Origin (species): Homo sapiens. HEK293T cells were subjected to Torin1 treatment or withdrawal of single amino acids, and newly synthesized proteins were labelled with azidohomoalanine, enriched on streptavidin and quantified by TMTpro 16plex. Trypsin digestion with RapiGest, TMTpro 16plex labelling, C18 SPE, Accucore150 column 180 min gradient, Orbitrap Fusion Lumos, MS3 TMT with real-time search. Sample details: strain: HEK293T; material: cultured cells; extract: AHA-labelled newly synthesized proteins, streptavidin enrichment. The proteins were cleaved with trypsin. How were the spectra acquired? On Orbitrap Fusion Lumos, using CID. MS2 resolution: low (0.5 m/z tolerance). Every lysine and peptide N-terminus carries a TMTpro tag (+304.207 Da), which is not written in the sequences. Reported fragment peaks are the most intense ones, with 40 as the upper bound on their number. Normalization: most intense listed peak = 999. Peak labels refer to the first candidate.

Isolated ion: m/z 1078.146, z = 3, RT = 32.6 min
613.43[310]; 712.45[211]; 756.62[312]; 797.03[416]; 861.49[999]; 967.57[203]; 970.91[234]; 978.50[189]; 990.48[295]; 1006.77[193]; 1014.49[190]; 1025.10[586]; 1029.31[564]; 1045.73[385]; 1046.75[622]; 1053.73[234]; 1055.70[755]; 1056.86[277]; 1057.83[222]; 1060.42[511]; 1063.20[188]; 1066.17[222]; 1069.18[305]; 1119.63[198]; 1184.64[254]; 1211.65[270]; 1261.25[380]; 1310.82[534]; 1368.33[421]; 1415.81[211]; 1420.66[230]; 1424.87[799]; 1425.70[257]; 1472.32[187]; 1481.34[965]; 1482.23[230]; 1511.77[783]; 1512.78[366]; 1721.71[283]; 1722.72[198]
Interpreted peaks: 613.43 -> y5, 712.45 -> y6 +V, 1184.64 -> y11, 1511.77 -> y14 +PDD, 756.62 -> y14²⁺, 1029.31 -> y19²⁺, 990.48 -> b7, 1119.63 -> b8 +E, 1420.66 -> b11 +GED, 797.03 -> b13²⁺ +GD, 1721.71 -> b14 +E, 861.49 -> b14²⁺, 967.57 -> b16²⁺ +PD, 1025.10 -> b17²⁺ +D, 1053.73 -> b18²⁺ +G, 1211.65 -> b21²⁺ +SND, 1261.25 -> b22²⁺ +V, 1310.82 -> b23²⁺ +V, 1368.33 -> b24²⁺ +D, 1424.87 -> b25²⁺ +L, 1481.34 -> b26²⁺ +L, 1415.81 -> b25-H2O²⁺, 1472.32 -> b26-H2O²⁺, 1512.78 -> y14 isotope, 1722.72 -> b14 isotope
Best hit: HSTSGTDEGEDGDEPDDGSNDVVDLLPR
Reliability: firm
Could also be: -
Monoisotopic mass: 3231.4248 Da
Intensity explained: 68%
Bonds covered: 15 of 27
From protein: Cytoskeleton-associated protein 5 (CKAP5, Q14008)
Protein positions: 827-854
Measured neutral mass: 3231.416 Da